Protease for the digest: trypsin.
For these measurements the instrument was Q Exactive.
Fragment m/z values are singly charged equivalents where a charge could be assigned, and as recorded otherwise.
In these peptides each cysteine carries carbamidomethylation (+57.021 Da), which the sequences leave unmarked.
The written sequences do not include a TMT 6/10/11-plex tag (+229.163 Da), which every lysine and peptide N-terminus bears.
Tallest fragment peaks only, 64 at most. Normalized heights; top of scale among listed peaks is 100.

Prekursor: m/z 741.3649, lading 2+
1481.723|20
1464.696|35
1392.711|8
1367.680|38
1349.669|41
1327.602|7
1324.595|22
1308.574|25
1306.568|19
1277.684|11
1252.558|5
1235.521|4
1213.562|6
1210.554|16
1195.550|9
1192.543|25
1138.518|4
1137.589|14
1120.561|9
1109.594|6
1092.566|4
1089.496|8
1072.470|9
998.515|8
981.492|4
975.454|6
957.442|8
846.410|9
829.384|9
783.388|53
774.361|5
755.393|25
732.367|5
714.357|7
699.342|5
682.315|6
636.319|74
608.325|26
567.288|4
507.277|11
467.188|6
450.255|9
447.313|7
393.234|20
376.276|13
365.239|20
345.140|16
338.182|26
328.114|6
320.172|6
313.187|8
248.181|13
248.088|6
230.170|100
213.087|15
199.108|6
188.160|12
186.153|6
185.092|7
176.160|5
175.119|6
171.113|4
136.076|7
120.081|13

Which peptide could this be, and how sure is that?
{"YGGEFPTRPDN": "99%"}

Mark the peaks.
imm F at 120.081, imm Y at 136.076, cleaved tag at 230.170, y2 at 248.088, y3-NH3 at 328.114, y3 at 345.140, a1 at 365.239, b1 at 393.234, b2 at 450.255, b3 at 507.277, int. PTRPD at 567.288, a4 at 608.325, b4 at 636.319, y6-NH3 at 682.315, y6 at 699.342, a5 at 755.393, b5 at 783.388, y7-NH3 at 829.384, y7 at 846.410, y8-H2O at 957.442, y8 at 975.454, b7 at 981.492, y10-NH3 at 1072.470, y10 at 1089.496, a8 at 1109.594, b8-NH3 at 1120.561, b8 at 1137.589, b10 at 1349.669, precursor at 1481.723